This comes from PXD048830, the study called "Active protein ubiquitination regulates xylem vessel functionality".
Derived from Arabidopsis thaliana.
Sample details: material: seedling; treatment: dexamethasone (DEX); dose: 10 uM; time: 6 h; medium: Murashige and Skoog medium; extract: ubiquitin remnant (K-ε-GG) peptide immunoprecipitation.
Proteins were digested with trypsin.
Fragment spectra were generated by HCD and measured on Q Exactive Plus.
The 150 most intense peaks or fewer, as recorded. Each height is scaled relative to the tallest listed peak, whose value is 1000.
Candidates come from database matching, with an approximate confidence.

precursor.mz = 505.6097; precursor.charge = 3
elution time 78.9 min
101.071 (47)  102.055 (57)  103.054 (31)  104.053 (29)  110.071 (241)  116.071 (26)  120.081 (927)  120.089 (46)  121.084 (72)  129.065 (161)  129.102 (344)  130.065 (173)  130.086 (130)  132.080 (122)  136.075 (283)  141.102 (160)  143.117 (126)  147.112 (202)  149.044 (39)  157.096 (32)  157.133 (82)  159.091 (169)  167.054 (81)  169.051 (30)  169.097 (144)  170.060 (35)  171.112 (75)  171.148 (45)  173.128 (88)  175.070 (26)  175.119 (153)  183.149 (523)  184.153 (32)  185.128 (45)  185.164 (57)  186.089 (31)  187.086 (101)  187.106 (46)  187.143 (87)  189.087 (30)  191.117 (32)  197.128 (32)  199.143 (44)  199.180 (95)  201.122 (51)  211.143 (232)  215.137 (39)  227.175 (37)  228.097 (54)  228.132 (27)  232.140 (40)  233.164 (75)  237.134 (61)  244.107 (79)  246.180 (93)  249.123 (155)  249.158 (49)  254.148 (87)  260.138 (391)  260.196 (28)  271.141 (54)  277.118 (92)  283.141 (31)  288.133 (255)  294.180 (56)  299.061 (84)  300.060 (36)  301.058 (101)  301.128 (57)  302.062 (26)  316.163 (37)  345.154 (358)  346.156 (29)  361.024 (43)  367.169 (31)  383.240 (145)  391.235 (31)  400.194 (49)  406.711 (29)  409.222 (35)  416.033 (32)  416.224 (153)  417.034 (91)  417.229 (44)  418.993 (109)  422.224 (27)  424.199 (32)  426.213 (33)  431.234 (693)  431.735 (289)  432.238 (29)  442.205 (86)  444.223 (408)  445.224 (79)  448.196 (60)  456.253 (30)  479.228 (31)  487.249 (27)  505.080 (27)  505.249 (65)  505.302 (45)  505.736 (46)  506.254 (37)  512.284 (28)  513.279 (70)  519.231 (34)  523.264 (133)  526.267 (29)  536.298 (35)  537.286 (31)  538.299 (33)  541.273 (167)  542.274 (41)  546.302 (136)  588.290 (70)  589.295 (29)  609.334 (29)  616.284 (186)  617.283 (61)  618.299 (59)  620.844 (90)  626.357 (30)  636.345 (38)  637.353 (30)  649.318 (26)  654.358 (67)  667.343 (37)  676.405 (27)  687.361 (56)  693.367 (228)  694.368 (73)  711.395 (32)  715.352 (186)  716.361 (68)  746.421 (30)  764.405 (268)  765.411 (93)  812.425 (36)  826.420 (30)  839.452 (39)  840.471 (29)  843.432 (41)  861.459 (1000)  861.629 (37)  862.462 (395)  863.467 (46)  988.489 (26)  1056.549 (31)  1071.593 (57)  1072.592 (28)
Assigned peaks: H immonium = 110.071 | F immonium = 120.081 | F immonium 13C = 121.084 | y1-H2O = 129.102 | y1-NH3 = 130.086 | Y immonium = 136.075 | int(PA-CO) = 141.102 | y1 = 147.112 | int(GV) = 157.096 | W immonium = 159.091 | int(PA) = 169.097 | int(PI-CO) = 183.149 | int(PI-CO) 13C = 184.153 | int(VP) = 197.128 | int(PI) = 211.143 | int(HV) = 237.134 | int(WG) = 244.107 | y2 = 246.180 | int(GVP) = 254.148 | a2 = 260.138 | b2 = 288.133 | int(YH) = 301.128 | int(PAF) = 316.163 | b3 = 345.154 | b3 13C = 346.156 | y3 = 383.240 | int(YHV) = 400.194 | a4 = 416.224 | a4 13C = 417.229 | b4-H2O = 426.213 | y7^2 = 431.234 | y7^2 13C = 431.735 | y7^2 13C2 = 432.238 | b4 = 444.223 | b4 13C = 445.224 | int(FYH) = 448.196 | int(PAFY) = 479.228 | a5 = 513.279 | int(AFYH) = 519.231 | b5-H2O = 523.264 | y9^2 = 536.298 | b5 = 541.273 | b5 13C = 542.274 | y4 = 546.302 | int(PAFYH) = 616.284 | int(PAFYH) 13C = 617.283 | b6-H2O = 636.345 | b6-H2O 13C = 637.353 | b6 = 654.358 | y5 = 693.367 | y5 13C = 694.368 | int(PAFYHV) = 715.352 | int(PAFYHV) 13C = 716.361 | y6 = 764.405 | y6 13C = 765.411 | y7 = 861.459 | y7 13C = 862.462 | y7 13C2 = 863.467 | y9 = 1071.593 | y9 13C = 1072.592
Best match: TWGVPIPAFYHVK
Assignment confidence: 0.99
PTMs: none; Theoretical neutral mass: 1513.8082 Da; Precursor error: -0.6 ppm; Explained intensity: 68%; Backbone bonds with an ion: 11 of 12; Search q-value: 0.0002; Order not shown by the fragments: T1-W2